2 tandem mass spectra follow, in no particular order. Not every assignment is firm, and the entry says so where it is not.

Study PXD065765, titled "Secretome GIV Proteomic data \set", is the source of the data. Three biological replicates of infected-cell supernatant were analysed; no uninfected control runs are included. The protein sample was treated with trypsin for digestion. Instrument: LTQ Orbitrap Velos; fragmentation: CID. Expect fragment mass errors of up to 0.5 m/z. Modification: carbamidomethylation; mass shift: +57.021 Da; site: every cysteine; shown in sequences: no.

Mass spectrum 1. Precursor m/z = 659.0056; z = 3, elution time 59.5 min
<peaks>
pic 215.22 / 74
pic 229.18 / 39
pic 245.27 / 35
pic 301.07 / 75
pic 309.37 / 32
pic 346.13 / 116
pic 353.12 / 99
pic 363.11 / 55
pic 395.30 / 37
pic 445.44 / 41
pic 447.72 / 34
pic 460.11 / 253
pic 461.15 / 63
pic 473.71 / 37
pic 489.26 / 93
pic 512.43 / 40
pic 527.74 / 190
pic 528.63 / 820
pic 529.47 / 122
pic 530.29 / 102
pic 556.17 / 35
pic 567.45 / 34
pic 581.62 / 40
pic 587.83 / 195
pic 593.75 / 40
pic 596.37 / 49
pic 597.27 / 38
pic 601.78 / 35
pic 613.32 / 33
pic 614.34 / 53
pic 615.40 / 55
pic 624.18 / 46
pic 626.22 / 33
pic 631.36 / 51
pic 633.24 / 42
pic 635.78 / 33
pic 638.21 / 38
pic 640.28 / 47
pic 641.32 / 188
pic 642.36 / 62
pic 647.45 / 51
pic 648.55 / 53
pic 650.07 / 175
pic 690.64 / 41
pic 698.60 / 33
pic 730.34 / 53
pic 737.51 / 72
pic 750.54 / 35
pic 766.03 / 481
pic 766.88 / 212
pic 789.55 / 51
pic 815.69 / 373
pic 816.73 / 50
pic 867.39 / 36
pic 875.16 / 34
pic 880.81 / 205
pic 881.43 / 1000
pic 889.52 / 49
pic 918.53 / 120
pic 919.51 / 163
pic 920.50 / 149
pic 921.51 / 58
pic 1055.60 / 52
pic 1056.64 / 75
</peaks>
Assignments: y9+ = 918.53, b5+ = 614.34, b9+ = 1056.64, b9++ = 528.63, b12++ = 641.32, b15++ = 815.69, y5-H2O+ = 512.43, b5-H2O+ = 596.37
Interpretation: LQRESPESEGPAYEGLVL isolated at M+1 (confidence 0.80)

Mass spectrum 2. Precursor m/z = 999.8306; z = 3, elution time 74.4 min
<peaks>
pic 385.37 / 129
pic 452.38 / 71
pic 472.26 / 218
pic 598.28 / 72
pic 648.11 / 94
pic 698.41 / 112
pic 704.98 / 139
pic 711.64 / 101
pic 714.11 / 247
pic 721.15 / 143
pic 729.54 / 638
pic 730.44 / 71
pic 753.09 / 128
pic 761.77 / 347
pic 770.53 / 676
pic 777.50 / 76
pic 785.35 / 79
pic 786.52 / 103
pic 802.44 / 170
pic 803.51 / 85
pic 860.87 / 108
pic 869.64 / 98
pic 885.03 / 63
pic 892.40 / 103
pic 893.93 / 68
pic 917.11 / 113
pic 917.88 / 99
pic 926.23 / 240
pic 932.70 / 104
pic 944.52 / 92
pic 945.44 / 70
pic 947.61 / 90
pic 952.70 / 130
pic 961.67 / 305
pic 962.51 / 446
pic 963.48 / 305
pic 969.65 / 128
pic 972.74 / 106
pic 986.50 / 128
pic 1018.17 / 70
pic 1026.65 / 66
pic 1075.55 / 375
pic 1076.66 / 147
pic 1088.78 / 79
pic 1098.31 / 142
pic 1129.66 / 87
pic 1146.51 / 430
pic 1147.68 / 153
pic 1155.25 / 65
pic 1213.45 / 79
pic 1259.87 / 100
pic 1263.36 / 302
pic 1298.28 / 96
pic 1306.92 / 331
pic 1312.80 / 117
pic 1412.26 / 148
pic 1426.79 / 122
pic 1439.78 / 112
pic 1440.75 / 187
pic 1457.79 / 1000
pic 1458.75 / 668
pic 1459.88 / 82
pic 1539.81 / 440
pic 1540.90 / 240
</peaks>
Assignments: y3+ = 385.37, y4+ = 472.26, y7+ = 802.44, y8+ = 962.51, y9+ = 1075.55, y10+ = 1146.51, y13+ = 1457.79, y13++ = 729.54, b4+ = 452.38, b8+ = 892.40, b11+ = 1213.45, b13+ = 1426.79, b13++ = 714.11, b14+ = 1539.81, b14++ = 770.53, b16++ = 869.64, b17++ = 926.23, b18++ = 961.67, b20++ = 1098.31, b21++ = 1155.25, b23++ = 1263.36, b24++ = 1306.92, y7-NH3+ = 785.35, y8-H2O+ = 944.52, y13-H2O+ = 1439.78, y13-NH3+ = 1440.75, b13-H2O++ = 704.98, b17-H2O++ = 917.11, b18-H2O++ = 952.70, y7+ isotope = 803.51, y9+ isotope = 1076.66, y10+ isotope = 1147.68, y13+ isotope = 1458.75, b14+ isotope = 1540.90
Interpretation: ADHQPLTEASYVNIPTIALCNTDSPLR isolated at M+1 (confidence 0.85)
Modifications: only the fixed ones
Explained intensity: 72%